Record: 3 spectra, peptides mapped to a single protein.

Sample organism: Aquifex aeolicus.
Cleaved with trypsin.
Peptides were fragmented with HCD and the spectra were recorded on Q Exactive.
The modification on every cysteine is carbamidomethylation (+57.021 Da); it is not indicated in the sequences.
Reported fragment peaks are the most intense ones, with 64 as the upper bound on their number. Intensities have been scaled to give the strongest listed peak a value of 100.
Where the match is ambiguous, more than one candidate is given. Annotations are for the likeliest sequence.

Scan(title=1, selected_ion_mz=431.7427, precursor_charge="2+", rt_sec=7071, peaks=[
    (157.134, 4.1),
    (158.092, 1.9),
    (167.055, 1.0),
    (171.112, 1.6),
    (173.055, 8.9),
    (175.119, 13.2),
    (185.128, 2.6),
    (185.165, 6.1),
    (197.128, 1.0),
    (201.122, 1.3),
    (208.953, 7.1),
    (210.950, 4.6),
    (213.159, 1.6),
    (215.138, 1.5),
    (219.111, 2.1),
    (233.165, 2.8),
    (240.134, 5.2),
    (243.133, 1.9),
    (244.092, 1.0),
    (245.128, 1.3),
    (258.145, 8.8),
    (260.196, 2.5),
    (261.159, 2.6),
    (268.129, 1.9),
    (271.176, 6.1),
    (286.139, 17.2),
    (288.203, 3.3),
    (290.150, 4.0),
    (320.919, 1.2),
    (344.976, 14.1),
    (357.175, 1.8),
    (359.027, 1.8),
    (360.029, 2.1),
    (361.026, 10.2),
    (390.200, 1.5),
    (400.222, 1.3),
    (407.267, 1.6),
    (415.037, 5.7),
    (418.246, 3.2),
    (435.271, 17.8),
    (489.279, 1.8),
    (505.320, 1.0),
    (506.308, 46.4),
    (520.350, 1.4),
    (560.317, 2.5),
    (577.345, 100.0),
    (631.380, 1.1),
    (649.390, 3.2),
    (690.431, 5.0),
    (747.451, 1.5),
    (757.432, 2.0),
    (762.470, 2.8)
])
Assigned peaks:
- 175.12: y1+ +R
- 288.20: y2+ +L
- 435.27: y3+ +F
- 506.31: y4+ +A
- 577.35: y5+ +A
- 690.43: y6+ +L
- 747.45: y7+ +G
- 173.06: b2+ +DG
- 286.14: b3+ +L
- 357.18: b4+ +A
- 158.09: y1-NH3+
- 271.18: y2-NH3+
- 418.25: y3-NH3+
- 489.28: y4-NH3+
- 560.32: y5-NH3+
- 268.13: b3-H2O+
- 258.15: a3+
- 157.13: int(LA-CO)
- 171.11: int(GL)
- 185.13: int(LA)
- 219.11: int(AF)
- 233.17: int(FL-CO)
- 261.16: int(FL)
- 290.15: int(AAF)
Possible peptides:
1. DGLAAFLR (99%)

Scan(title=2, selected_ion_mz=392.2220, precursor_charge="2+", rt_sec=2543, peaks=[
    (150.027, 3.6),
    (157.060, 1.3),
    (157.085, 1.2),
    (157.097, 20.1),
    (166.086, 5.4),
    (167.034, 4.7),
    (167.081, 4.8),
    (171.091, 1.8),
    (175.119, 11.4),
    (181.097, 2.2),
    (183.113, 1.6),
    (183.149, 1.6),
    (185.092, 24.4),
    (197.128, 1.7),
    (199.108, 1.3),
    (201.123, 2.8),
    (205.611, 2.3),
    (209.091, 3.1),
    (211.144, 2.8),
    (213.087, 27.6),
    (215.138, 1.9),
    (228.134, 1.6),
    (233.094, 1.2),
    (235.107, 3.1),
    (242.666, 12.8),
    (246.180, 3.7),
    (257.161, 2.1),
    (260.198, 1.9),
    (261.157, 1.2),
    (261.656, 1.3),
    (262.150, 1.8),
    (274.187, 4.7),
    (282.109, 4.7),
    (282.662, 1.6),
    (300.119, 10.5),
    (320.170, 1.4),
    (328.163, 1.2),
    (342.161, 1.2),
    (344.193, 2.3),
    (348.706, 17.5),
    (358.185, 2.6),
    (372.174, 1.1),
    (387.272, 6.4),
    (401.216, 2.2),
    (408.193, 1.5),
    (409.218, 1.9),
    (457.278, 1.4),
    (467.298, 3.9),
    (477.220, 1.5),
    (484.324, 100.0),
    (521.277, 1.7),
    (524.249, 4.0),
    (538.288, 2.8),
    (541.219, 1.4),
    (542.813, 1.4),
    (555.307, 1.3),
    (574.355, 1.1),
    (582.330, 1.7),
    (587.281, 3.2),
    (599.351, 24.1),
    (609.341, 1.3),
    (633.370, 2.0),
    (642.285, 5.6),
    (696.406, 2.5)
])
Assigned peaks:
- 175.12: y1+ +R
- 274.19: y2+ +V
- 387.27: y3+ +L
- 484.32: y4+ +P
- 242.67: y4++
- 599.35: y5+ +D
- 696.41: y6+ +P
- 348.71: y6++
- 185.09: b2+ +SP
- 300.12: b3+ +D
- 257.16: y2-NH3+
- 467.30: y4-NH3+
- 582.33: y5-NH3+
- 167.08: b2-H2O+
- 282.11: b3-H2O+
- 157.10: a2+
- 183.15: int(PL-CO)
- 211.14: int(PL)
- 213.09: int(PD)
Possible peptides:
1. SPDPLVR (99%)

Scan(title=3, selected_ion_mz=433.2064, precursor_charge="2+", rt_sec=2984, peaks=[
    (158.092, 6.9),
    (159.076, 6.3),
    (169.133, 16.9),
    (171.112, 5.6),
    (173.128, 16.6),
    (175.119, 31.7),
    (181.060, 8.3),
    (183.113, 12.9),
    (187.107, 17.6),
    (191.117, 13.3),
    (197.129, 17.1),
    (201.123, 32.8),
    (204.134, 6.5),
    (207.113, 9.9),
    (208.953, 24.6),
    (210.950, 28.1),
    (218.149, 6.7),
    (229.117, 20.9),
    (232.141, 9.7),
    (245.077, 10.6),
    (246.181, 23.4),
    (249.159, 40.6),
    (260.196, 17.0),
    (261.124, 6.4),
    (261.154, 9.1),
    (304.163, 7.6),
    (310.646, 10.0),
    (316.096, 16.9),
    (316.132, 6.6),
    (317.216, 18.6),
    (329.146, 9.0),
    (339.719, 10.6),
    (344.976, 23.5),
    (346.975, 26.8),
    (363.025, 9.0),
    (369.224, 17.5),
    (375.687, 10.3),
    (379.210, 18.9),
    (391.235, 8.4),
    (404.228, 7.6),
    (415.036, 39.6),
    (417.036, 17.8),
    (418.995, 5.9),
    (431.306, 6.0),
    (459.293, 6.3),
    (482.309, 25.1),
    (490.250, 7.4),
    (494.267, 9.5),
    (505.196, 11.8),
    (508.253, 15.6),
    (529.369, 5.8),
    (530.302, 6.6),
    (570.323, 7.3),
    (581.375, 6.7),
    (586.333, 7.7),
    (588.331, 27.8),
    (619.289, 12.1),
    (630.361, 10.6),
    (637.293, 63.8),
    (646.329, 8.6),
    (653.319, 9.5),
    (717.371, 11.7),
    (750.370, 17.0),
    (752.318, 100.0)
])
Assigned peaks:
- 175.12: y1+ +R
- 232.14: y2+ +G
- 379.21: y3+ +F
- 508.25: y4+ +E
- 637.29: y5+ +E
- 752.32: y6+ +D
- 229.12: b2+ +ID
- 158.09: y1-NH3+
- 490.25: y4-H2O+
- 619.29: y5-H2O+
- 201.12: a2+
Possible peptides:
1. IDEEFGR (99%)

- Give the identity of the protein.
  Uncharacterized protein (aq_199, O66578).

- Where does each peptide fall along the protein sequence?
  SPDPLVR (116-122), IDEEFGR (127-133), DGLAAFLR (397-404).

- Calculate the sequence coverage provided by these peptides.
  The peptides include 22 of the 407 residues of the protein (5%).